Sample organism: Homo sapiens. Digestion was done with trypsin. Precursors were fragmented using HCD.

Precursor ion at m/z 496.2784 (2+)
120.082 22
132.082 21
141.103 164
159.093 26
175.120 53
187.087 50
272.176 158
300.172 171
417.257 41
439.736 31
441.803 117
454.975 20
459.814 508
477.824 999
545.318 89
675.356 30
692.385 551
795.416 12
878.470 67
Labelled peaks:
y1+ +R: 175.12
y3+ +NK: 417.26
y4+ +Q: 545.32
y5+ +F: 692.39
y6+ +W: 878.47
y6++: 439.74
b2+ +IW: 300.17
y5-NH3+: 675.36
a2+: 272.18
imm. F: 120.08
imm. W: 159.09
Top hit: IWFQNKR - high, 99%
Formula: C47H70N14O10
Error: +2.3 ppm
Share of listed intensity explained: 40%
Bonds covered: 5 of 6
Observed mass: 990.542 Da
Order not fixed by the main ion series: N5-K6